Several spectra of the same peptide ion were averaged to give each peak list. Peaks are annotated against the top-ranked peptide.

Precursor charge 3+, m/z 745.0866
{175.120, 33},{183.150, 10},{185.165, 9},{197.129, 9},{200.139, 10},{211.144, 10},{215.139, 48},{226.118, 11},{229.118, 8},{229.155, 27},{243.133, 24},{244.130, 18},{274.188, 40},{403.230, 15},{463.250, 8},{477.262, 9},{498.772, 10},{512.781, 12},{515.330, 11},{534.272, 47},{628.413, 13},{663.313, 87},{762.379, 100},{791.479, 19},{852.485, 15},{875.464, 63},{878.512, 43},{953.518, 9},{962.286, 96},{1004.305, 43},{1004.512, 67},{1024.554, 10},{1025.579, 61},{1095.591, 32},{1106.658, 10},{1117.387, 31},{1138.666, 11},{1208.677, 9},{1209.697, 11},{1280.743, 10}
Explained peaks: y1 +R at 175.120; y4 +NLL at 515.330; y5 +L at 628.413; y6 +Y at 791.479; y7 +S at 878.512; y8 +F at 1025.579; y9 +I at 1138.666; y10 +A at 1209.697; y11 +A at 1280.743; b9 at 953.518; b9++ at 477.262; b10 +A at 1024.554; b10++ at 512.781; b11 +A at 1095.591; b12 +I at 1208.677; y15-H2O++ at 852.485; int(AAIF) at 403.230
Peptide call: GLANRDQVVAAIFSYLNLLR, fairly confident, 90%
PTMs: none; Calculated monoisotopic mass: 2232.2379 Da; Bonds covered: 9 of 19; Species: Escherichia coli; Order taken from the database: G1-V9, N17-L19

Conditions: The sample material stems from Escherichia coli. Precursors were fragmented using HCD.